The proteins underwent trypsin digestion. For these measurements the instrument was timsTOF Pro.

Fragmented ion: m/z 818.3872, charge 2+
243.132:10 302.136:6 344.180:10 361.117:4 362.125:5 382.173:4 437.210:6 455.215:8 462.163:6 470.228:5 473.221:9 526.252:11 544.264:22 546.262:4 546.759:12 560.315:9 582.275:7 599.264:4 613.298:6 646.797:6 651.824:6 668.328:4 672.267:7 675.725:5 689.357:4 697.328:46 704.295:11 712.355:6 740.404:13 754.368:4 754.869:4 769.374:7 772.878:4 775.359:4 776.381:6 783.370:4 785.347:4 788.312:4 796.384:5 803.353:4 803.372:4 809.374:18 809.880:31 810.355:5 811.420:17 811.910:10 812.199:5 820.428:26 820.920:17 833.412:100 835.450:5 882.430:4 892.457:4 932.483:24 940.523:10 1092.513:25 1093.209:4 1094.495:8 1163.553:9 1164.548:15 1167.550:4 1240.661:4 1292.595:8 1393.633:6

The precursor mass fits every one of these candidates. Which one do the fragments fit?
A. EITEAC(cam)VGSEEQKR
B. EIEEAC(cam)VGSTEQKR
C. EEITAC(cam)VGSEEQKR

Answer: A
b and y ion matches: 19 for A, 4 for B and 13 for C.

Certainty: 0.99
Ion assignments:
560.315,y4
689.357,y5 +E
776.381,y6 +S
833.412,y7 +G
932.483,y8 +V
1092.513,y9 +C(cam)
546.759,y9(2+)
1163.553,y10 +A
582.275,y10(2+)
1292.595,y11 +E
646.797,y11(2+)
1393.633,y12 +T
697.328,y12(2+)
243.132,b2 +EI
344.180,b3 +T
473.221,b4 +E
544.264,b5 +A
704.295,b6 +C(cam)
803.353,b7 +V
455.215,b4-18
526.252,b5-18
785.347,b7-18
809.374,prec-18(2+)
809.880,prec-17(2+)
302.136,internal-TEA
361.117,internal-EAC(cam)
462.163,internal-TEAC(cam)